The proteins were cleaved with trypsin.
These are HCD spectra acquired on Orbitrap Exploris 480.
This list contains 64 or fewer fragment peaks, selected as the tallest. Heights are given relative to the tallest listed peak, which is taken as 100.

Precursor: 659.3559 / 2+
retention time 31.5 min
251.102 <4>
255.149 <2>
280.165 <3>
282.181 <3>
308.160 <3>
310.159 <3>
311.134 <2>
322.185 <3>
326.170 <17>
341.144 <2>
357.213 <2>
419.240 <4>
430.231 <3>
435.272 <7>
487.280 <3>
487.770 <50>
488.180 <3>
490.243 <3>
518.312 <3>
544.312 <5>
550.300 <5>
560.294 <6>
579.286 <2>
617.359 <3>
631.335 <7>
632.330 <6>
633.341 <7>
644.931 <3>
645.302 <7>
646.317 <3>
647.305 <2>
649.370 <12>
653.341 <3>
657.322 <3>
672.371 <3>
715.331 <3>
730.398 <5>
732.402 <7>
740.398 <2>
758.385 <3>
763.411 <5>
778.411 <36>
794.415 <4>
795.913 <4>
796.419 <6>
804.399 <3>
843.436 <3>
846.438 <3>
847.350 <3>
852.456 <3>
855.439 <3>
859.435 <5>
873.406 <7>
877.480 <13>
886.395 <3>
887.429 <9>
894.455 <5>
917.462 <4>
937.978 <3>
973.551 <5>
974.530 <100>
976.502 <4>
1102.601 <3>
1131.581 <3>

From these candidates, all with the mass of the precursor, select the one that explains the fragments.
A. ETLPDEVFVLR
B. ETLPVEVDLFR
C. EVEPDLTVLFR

Candidate B.

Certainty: 99%
Peak identities: 322.19 (y2); 326.17 (b3-H2O); 435.27 (y3); 487.77 (y8(2+)); 544.31 (y9(2+)); 550.30 (y4); 649.37 (y5); 778.41 (y6); 877.48 (y7); 974.53 (y8)